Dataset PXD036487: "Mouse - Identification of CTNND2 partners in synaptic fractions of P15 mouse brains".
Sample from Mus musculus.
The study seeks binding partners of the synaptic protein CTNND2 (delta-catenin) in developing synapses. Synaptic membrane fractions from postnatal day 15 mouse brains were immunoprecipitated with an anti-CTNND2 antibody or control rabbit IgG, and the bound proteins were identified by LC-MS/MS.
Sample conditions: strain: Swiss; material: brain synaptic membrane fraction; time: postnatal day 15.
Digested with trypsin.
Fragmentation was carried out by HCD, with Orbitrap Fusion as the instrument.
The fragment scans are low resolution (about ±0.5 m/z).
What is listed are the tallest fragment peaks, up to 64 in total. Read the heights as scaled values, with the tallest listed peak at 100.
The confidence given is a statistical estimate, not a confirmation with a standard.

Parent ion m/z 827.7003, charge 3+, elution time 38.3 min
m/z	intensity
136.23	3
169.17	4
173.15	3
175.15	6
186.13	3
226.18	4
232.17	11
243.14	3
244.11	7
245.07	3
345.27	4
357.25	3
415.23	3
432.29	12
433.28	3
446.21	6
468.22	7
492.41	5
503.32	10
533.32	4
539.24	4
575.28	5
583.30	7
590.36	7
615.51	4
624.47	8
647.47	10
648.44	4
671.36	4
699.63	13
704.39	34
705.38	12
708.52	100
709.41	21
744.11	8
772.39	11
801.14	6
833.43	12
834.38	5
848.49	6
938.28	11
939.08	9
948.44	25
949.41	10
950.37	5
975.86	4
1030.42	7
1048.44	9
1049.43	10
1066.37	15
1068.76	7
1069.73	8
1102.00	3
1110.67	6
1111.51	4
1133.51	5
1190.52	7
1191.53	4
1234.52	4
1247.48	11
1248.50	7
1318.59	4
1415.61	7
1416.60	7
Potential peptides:
1. SSSPSFNSSGGAPAGGGQDEGGSASLGR: confident, 99%
Molecular formula: C98H153N33O43; Calculated mass: 2480.0800 Da; Precursor error: -0.4 ppm; Share of listed intensity explained: 76%; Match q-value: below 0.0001; From protein: PDZ domain-containing protein 2 (Pdzd2, E9Q1M1); Position in protein: 692-719; Species: Mus musculus; Order not shown by the fragments: P4-S5, F6-S9, G17-Q18, G27-R28
Explained peaks: y3²⁺ 173.15, y2 232.17, b3-H2O 244.11, y3 345.27, y4-NH3 415.23, y4 432.29, y4 isotope 433.28, b5 446.21, y5 503.32, b6-H2O 575.28, y6 590.36, y14²⁺ 624.47, y7 647.47, y7 isotope 648.44, y16-H2O²⁺ 699.63, y8 704.39, y8 isotope 705.38, y16²⁺ 708.52, y17²⁺ 744.11, y18²⁺ 772.39, y19²⁺ 801.14, y9 833.43, y9 isotope 834.38, b10 938.28, y10 948.44, y10 isotope 949.41, b12-H2O 1048.44, b12-NH3 1049.43, b12 1066.37, y25²⁺ 1110.67, y12 1133.51, y13 1190.52, y13 isotope 1191.53, b14 1234.52, y14 1247.48, y14 isotope 1248.50, y15 1318.59, y16 1415.61, y16 isotope 1416.60